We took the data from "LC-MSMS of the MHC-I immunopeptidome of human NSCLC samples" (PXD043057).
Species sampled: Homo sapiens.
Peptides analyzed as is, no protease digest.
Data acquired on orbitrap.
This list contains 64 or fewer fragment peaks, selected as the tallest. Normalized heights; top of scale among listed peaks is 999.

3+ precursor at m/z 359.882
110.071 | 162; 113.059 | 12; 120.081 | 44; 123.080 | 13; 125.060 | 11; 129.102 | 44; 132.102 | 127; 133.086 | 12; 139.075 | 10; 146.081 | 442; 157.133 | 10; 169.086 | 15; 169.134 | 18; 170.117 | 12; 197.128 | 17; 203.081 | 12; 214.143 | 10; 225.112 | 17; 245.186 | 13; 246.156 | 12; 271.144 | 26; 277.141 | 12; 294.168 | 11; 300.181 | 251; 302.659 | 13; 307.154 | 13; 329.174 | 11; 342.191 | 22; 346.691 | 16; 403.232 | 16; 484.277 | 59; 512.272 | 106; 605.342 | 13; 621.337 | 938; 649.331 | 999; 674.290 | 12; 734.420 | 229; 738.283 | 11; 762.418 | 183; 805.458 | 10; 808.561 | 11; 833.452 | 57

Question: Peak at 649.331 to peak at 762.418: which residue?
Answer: The residue matching the gap of 113.087 is leucine or isoleucine (L/I), residue mass 113.084.

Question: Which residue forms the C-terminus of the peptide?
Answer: Leucine or isoleucine, symbol L/I.

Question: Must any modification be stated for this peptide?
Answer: None to report.

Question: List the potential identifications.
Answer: {"HRAFHLALL": 0.99}

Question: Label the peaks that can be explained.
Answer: 132.10 y1, 245.19 y2, 294.17 b2, 512.27 b4, 649.33 b5, 762.42 b6, 833.45 b7, 277.14 b2-17, 139.08 b2-17^2+, 484.28 a4, 621.34 a5, 734.42 a6, 805.46 a7, 110.07 H immonium, 120.08 F immonium